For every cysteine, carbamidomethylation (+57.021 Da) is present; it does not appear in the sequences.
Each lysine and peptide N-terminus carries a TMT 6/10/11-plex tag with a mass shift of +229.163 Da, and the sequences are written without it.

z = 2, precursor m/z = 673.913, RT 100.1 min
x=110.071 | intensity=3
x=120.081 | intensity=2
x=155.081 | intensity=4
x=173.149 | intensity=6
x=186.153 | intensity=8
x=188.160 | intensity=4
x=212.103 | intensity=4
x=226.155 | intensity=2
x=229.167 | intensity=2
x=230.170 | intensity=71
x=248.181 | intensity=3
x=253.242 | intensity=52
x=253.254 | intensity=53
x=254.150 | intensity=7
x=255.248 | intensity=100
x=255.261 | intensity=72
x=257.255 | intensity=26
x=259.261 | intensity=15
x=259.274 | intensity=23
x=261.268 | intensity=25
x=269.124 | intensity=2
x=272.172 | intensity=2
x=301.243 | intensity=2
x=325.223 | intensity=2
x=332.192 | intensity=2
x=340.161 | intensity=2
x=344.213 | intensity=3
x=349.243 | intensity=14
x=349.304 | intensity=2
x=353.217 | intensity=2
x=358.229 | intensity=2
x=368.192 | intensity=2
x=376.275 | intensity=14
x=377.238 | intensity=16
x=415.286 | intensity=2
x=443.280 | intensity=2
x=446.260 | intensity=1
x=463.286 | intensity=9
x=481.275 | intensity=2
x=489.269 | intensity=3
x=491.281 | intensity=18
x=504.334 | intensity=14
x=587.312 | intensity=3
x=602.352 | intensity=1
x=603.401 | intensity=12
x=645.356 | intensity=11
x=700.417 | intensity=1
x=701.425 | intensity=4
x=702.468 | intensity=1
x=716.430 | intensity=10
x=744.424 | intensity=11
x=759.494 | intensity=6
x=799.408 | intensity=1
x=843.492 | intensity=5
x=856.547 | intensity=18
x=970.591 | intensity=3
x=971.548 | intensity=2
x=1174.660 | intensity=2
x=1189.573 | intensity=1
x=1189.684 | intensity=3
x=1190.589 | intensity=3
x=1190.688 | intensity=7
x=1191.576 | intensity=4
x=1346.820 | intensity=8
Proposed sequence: FNPGVVQK
Reliability: confident
Modified residues: only the fixed ones; Elemental formula: C57[13C]8H105N13[15N]2O15; Matched intensity: 36%; Bond coverage: 7 of 7
Fragment assignments: imm. F at 120.08; tag ion at 230.17; internal-PGV at 254.15; internal-NPG at 269.12; a1 at 349.24; internal-PGVV at 353.22; internal-NPGV at 368.19; y1 at 376.28; b1 at 377.24; a2 at 463.29; internal-PGVVQ at 481.28; b2 at 491.28; y2 at 504.33; y3 at 603.40; b4 at 645.36; y4 at 702.47; a5 at 716.43; b5 at 744.42; y5 at 759.49; b6 at 843.49; y6 at 856.55; y7 at 970.59; b7 at 971.55; parent at 1346.82

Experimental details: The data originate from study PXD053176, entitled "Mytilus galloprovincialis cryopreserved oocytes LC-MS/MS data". The sample was sourced from Mytilus galloprovincialis. Conditions of this sample: material: oocytes; multiplexed conditions: seawater control, DMSO 1.5 M, ethylene glycol 1.5 M, each cryoprotectant with flash freezing or monitored slow freezing; fraction: 7. Peptides were produced with trypsin as the protease. The peptides were measured on LTQ Orbitrap Elite.